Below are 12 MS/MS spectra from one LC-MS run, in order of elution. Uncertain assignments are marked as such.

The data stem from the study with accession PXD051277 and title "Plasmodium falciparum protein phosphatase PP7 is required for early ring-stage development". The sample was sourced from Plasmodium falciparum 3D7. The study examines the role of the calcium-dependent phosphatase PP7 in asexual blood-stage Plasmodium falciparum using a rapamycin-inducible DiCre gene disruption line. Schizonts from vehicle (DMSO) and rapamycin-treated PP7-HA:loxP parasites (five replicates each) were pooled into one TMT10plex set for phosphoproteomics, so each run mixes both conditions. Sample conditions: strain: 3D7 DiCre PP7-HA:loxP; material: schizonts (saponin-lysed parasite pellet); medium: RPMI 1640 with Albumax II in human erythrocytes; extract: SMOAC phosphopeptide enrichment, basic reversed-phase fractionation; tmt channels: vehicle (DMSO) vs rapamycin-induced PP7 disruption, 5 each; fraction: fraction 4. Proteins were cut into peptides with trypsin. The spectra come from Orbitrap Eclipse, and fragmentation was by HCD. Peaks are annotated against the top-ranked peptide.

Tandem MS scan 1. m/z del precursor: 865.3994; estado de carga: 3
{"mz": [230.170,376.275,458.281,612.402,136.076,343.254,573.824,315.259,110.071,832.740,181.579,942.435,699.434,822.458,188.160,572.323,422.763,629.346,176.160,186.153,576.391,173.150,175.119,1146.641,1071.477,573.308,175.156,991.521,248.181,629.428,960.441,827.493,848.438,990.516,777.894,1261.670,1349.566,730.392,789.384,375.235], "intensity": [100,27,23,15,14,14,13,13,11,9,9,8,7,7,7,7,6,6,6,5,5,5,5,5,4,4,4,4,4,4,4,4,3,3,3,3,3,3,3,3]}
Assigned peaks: Y immonium (136.08) | whole tag (230.17) | a1 (315.26) | b1 (343.25) | y1 (376.28) | y5^2+ (422.76) | b2 (458.28) | b3 (572.32) | y8^2+ (573.82) | y3-NH3 (612.40) | b4 (629.35) | y3 (629.43) | y4-NH3 (699.43) | y5-NH3 (827.49) | b7-H2O (942.44) | b7 (960.44) | b8-H2O (1071.48) | y8 (1146.64) | y9 (1261.67)
Putative IDs:
1. (tmt)-IDNGESDEY(ph)N(deam)STNQSPRK(tmt) via the M+1 peak - fairly confident

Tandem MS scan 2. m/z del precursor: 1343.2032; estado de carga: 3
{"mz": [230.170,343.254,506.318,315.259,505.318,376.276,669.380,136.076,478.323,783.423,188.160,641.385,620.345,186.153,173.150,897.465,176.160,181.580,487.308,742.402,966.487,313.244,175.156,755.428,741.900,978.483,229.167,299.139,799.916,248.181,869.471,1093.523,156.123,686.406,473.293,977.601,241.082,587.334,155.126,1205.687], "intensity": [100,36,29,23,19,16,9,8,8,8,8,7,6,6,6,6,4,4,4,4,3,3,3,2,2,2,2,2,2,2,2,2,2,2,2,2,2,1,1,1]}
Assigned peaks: Y immonium (136.08) | whole tag (230.17) | a1 (315.26) | b1 (343.25) | y1 (376.28) | internal-K(tmt)D (473.29) | a2 (478.32) | y2-H2O (487.31) | y2 (505.32) | b2 (506.32) | internal-NK(tmt)D (587.33) | y3 (620.35) | a3 (641.39) | b3 (669.38) | y8^2+ (741.90) | y8^2+ M+1 (742.40) | a4 (755.43) | b4 (783.42) | a5 (869.47) | b5 (897.47) | b6-H3PO4 (966.49) | y4 (977.60) | y6 (1205.69)
Putative IDs:
1. (tmt)-LYYNNS(ph)GS(ph)EEEES(ph)NDDDDYNNNK(tmt)DEK(tmt) - leaning
2. (tmt)-LYYNNS(ph)GSEEEES(ph)NDDDDY(ph)NNNK(tmt)DEK(tmt) - doubtful
3. (tmt)-LYYNNS(ph)GS(ph)EEEESNDDDDY(ph)NNNK(tmt)DEK(tmt) - doubtful

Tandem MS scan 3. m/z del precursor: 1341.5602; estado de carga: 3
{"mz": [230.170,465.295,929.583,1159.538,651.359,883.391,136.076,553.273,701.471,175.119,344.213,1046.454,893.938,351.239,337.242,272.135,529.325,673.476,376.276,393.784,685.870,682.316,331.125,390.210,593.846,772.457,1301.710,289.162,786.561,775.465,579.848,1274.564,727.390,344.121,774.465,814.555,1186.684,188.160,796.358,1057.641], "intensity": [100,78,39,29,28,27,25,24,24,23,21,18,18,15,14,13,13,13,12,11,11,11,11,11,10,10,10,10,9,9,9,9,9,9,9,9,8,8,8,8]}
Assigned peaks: Y immonium (136.08) | y1 (175.12) | whole tag (230.17) | y2-NH3 (272.14) | y2 (289.16) | internal-SNE (331.13) | internal-NND (344.12) | b1 (344.21) | b2^2+ (351.24) | y3 (390.21) | b4^2+ (465.30) | b5^2+ (529.33) | y4 (553.27) | b6^2+ (593.85) | b7^2+ (651.36) | a2 (673.48) | y5 (682.32) | b8-H3PO4^2+ (685.87) | b2 (701.47) | a3 (786.56) | y6 (796.36) | b3 (814.56) | y7 (883.39) | b4 (929.58) | y8 (1046.45) | b5 (1057.64) | y9 (1159.54) | b6 (1186.68) | y10 (1274.56) | b7 (1301.71)
Putative IDs:
1. (tmt)-NK(tmt)IDQEDS(ph)TMS(ph)DEYNMNNDLYSNEYTNR via the M+1 peak - tentative
2. (tmt)-NK(tmt)IDQEDS(ph)TMSDEY(ph)NMNNDLYSNEYTNR via the M+1 peak - doubtful
3. (tmt)-NK(tmt)IDQEDS(ph)T(ph)MSDEYNMNNDLYSNEYTNR via the M+1 peak - doubtful

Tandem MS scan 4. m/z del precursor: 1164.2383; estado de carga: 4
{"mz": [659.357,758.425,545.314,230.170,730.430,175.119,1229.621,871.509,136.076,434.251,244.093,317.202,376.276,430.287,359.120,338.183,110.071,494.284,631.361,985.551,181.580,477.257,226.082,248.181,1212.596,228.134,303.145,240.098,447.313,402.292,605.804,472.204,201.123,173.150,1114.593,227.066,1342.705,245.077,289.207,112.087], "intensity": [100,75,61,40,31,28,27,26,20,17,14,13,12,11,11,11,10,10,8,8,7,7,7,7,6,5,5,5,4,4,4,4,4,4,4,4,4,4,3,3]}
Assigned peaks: H immonium (110.07) | R-NH3 immonium (112.09) | Y immonium (136.08) | y1 (175.12) | internal-NE-H2O (226.08) | internal-ED-H2O (227.07) | internal-IN (228.13) | whole tag (230.17) | internal-NE (244.09) | internal-ED (245.08) | a1 (289.21) | b1 (317.20) | internal-NED (359.12) | a2 (402.29) | b2 (430.29) | internal-INED (472.20) | y3-NH3 (477.26) | y3 (494.28) | b3 (545.31) | y9^2+ (605.80) | a4 (631.36) | b4 (659.36) | a5 (730.43) | b5 (758.43) | b6 (871.51) | b7 (985.55) | b8 (1114.59) | b9-NH3 (1212.60) | b9 (1229.62) | b10 (1342.71)
Putative IDs:
1. (tmt)-SLDNVINEDIYEQQNS(ph)HET(ph)ET(ph)ERDDLQTMQDYRR - doubtful
2. (tmt)-SLDNVINEDIY(ph)EQQNS(ph)HETET(ph)ERDDLQTMQDYRR - doubtful
3. (tmt)-SLDNVINEDIY(ph)EQQNS(ph)HET(ph)ETERDDLQTMQDYRR - doubtful
4. (tmt)-SLDNVINEDIY(ph)EQQNSHET(ph)ET(ph)ERDDLQTMQDYRR - doubtful

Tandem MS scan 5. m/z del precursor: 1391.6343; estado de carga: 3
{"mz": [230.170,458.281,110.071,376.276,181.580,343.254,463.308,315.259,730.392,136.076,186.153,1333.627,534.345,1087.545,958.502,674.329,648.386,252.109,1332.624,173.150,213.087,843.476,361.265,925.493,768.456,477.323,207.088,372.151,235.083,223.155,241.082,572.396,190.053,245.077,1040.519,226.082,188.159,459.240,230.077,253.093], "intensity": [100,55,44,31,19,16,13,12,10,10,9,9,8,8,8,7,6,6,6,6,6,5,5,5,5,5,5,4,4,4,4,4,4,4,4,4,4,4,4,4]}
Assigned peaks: H immonium (110.07) | Y immonium (136.08) | internal-ND (230.08) | whole tag (230.17) | internal-DE (245.08) | internal-NH (252.11) | a1 (315.26) | b1 (343.25) | internal-ENQ (372.15) | y1 (376.28) | b2 (458.28) | y2 (463.31) | y3 (534.35) | y4 (648.39) | b5 (730.39) | b6 (843.48) | y6 (925.49) | b7 (958.50) | y7 (1040.52) | b8 (1087.55) | b10 (1332.62) | b10 M+1 (1333.63)
Putative IDs:
1. (tmt)-IN(deam)GTNIDEMNHIENQLNS(ph)SNNQLNDDNYNASK(tmt) - fairly confident

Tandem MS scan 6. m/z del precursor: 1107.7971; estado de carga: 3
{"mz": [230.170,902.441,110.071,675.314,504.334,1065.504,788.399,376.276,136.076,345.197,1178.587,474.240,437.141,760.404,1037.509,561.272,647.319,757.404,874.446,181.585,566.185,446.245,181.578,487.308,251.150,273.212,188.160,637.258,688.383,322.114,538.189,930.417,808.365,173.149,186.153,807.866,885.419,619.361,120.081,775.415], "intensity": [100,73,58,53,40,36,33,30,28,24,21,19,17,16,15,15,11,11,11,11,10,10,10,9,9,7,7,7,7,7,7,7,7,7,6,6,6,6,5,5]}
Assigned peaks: H immonium (110.07) | F immonium (120.08) | Y immonium (136.08) | whole tag (230.17) | internal-LH (251.15) | b1 (345.20) | y1 (376.28) | a2 (446.25) | b2 (474.24) | y2-NH3 (487.31) | y2 (504.33) | b3 (561.27) | y3 (619.36) | a4 (647.32) | b4 (675.31) | y4-H3PO4 (688.38) | a5 (760.40) | y5-H3PO4 (775.42) | b5 (788.40) | b12-H3PO4^2+ (807.87) | b12-H3PO4^2+ M+1 (808.37) | a6 (874.45) | b6-NH3 (885.42) | b6 (902.44) | a7 (1037.51) | b7 (1065.50) | b8 (1178.59)
Putative IDs:
1. (tmt)-DESNLNYLHS(ph)DDEVFMDNSS(ph)DQK(tmt) via the M+1 peak - leaning
2. (tmt)-DESNLNYLHS(ph)DDEVFMDNS(ph)SDQK(tmt) via the M+1 peak - doubtful

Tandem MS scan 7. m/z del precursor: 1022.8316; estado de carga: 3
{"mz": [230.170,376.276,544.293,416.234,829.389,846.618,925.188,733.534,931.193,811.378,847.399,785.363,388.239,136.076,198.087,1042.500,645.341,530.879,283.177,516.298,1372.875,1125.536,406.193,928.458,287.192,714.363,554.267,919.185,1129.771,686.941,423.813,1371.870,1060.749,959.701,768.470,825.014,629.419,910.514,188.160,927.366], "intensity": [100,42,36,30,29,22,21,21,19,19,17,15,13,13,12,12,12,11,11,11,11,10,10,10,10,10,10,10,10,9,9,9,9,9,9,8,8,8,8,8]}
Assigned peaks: Y immonium (136.08) | whole tag (230.17) | b1 (287.19) | y1 (376.28) | a2 (388.24) | b2 (416.23) | y3^2+ (423.81) | a3 (516.30) | y5^2+ (530.88) | b3 (544.29) | y7-H3PO4^2+ (629.42) | b4 (645.34) | b5-H3PO4 (714.36) | y2 (733.53) | b6-H3PO4 (829.39) | y3 (846.62) | b6 (927.37) | b7-H3PO4 (928.46) | y4 (959.70) | b8-H3PO4 (1042.50) | y5 (1060.75) | y6-H3PO4 (1129.77) | y8-H3PO4 (1371.87) | y8-H3PO4 M+1 (1372.88)
Putative IDs:
1. (tmt)-GEQTS(ph)DVNT(ph)LYNQS(ph)TILK(tmt)K(tmt) - leaning
2. (tmt)-GEQTS(ph)DVNTLY(ph)NQS(ph)TILK(tmt)K(tmt) - doubtful

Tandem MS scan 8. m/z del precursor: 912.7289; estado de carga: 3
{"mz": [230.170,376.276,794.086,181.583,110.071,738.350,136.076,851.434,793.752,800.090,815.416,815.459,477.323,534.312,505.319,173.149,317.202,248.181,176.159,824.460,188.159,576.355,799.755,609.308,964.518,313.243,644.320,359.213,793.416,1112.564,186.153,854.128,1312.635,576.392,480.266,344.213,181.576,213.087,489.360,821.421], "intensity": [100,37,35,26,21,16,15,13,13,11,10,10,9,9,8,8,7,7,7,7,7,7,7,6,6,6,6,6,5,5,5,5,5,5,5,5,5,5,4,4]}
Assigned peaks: Y immonium (136.08) | whole tag (230.17) | b1 (317.20) | y1 (376.28) | y2 (477.32) | b2 (480.27) | y3 (576.39) | b3 (609.31) | b4 (738.35) | b5 (851.43) | b6 (964.52)
Putative IDs:
1. (tmt)-SYEELIYS(ph)DM(ox)S(ph)S(ph)NRVTK(tmt) - doubtful
2. (tmt)-SYEELIY(ph)S(ph)DM(ox)SS(ph)NRVTK(tmt) - doubtful
3. (tmt)-SYEELIY(ph)S(ph)DM(ox)S(ph)SNRVTK(tmt) - doubtful
4. (tmt)-SYEELIY(ph)SDM(ox)S(ph)S(ph)NRVTK(tmt) - doubtful

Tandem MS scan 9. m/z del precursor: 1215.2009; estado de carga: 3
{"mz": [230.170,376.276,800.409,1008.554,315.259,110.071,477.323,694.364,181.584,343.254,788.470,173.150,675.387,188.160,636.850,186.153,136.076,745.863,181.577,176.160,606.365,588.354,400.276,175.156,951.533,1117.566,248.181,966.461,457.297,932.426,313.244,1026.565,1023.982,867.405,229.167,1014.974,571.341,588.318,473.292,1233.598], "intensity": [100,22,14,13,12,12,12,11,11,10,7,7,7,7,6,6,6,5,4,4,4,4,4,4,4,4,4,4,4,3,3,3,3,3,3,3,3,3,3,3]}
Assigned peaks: Y immonium (136.08) | whole tag (230.17) | a1 (315.26) | b1 (343.25) | y1 (376.28) | b2 (400.28) | b3 (457.30) | internal-DK(tmt) (473.29) | y2 (477.32) | b4 (571.34) | internal-DK(tmt)D (588.32) | y3-H2O (588.35) | y3 (606.37) | b8^2+ (636.85) | y4-H3PO4 (675.39) | b9^2+ (694.36) | y5-H3PO4 (788.47) | b6 (800.41) | y6-H3PO4 (951.53) | b14-H3PO4^2+ (966.46) | y7-H3PO4 (1008.55)
Putative IDs:
1. (tmt)-IGGNNDK(tmt)DDS(ph)LSC(cam)DNIS(ph)NGYLS(ph)ETK(tmt) - tentative
2. (tmt)-IGGNNDK(tmt)DDSLS(ph)C(cam)DNIS(ph)NGYLS(ph)ETK(tmt) - tentative

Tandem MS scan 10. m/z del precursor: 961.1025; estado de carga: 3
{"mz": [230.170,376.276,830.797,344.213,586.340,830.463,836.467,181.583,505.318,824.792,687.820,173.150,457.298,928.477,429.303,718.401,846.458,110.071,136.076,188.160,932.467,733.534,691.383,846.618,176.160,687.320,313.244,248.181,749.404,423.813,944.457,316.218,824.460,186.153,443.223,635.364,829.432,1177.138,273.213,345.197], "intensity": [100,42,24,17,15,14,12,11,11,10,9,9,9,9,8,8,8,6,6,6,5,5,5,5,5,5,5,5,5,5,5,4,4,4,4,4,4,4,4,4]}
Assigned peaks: Y immonium (136.08) | whole tag (230.17) | a1 (316.22) | b1 (344.21) | y1 (376.28) | y3^2+ (423.81) | a2 (429.30) | b2 (457.30) | b3 (586.34) | y2 (733.53) | b4 (749.40) | y3 (846.62) | b6-H3PO4 (932.47)
Putative IDs:
1. (tmt)-NIEYS(ph)NS(ph)S(ph)YNS(ph)NIIK(tmt)K(tmt) - doubtful
2. (tmt)-NIEYS(ph)NSS(ph)Y(ph)NS(ph)NIIK(tmt)K(tmt) - doubtful
3. (tmt)-NIEYS(ph)NS(ph)S(ph)Y(ph)NSNIIK(tmt)K(tmt) - doubtful
4. (tmt)-NIEYS(ph)NS(ph)SY(ph)NS(ph)NIIK(tmt)K(tmt) - doubtful

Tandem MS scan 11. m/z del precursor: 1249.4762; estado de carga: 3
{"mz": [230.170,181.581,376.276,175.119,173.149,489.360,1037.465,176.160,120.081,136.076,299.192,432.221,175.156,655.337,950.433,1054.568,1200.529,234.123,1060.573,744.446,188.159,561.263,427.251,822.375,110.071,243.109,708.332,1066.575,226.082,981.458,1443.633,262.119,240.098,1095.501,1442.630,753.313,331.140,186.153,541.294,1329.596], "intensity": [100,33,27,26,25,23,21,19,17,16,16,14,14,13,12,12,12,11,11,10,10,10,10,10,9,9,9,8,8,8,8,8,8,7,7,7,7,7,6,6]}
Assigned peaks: F immonium (120.08) | Y immonium (136.08) | y1 (175.12) | whole tag (230.17) | internal-GAN (243.11) | b2-H3PO4 (427.25) | y3 (432.22) | b3-H3PO4 (541.29) | y4 (561.26) | b4-H3PO4 (655.34) | y5 (708.33) | b4 (753.31) | y6 (822.38) | y8 (950.43) | y9 (1037.47) | y10 (1200.53) | y12 (1442.63) | y12 M+1 (1443.63)
Putative IDs:
1. (tmt)-S(ph)QNNAS(ph)GENFS(ph)QM(ox)NFYNQYSGANFEQER - tentative
2. (tmt)-S(ph)QNNASGENFS(ph)QM(ox)NFY(ph)NQYSGANFEQER - doubtful
3. (tmt)-S(ph)QNNAS(ph)GENFSQM(ox)NFY(ph)NQYSGANFEQER - doubtful

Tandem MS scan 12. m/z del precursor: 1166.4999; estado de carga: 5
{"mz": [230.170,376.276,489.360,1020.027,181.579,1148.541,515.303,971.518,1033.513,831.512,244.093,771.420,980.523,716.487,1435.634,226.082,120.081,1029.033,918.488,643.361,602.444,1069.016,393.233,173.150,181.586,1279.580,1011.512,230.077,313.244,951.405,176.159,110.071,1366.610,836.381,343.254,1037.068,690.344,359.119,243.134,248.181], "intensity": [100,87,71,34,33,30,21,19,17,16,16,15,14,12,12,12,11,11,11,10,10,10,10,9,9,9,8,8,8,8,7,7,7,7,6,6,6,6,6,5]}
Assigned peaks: no ion series assigned
Putative IDs: unidentified